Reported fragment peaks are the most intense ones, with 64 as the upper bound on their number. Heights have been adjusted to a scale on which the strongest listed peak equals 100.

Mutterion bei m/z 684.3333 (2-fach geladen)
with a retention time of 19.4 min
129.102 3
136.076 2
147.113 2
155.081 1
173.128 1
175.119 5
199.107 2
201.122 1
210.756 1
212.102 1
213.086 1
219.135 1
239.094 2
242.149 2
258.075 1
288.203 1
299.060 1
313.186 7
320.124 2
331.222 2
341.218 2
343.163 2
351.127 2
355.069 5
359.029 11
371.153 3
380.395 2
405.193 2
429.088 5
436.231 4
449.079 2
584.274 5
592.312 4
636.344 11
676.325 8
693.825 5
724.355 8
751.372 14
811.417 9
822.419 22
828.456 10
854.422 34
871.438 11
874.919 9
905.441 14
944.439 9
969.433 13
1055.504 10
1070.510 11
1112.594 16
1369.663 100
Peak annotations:
  175.119 y1
  288.203 y2
  636.344 y5
  751.372 y6
  822.419 y7
  969.433 y8
  584.274 y10++
  201.122 b2
  905.441 y8-CH4SO
  173.128 a2
  136.076 imm(Y)
Putative peptide: LSPTM(ox)ADYGQLR - very strong, 99%
Modifications: oxidation on M5
Chemical formula: C58H94N16O20S
Monoisotopic mass: 1366.6551 Da
Precursor mass error: -2.2 ppm
Stretches of unproven order: L1-S2, P3-T4, Y8-Q10

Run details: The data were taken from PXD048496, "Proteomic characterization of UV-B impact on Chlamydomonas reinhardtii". The sample comes from Chlamydomonas reinhardtii. Experimental condition: material: cells, membrane-enriched pellet; treatment: control (UV-B blocked); time: 16 h; medium: High Salt Medium. The digestion used trypsin. MS used: Q Exactive HF.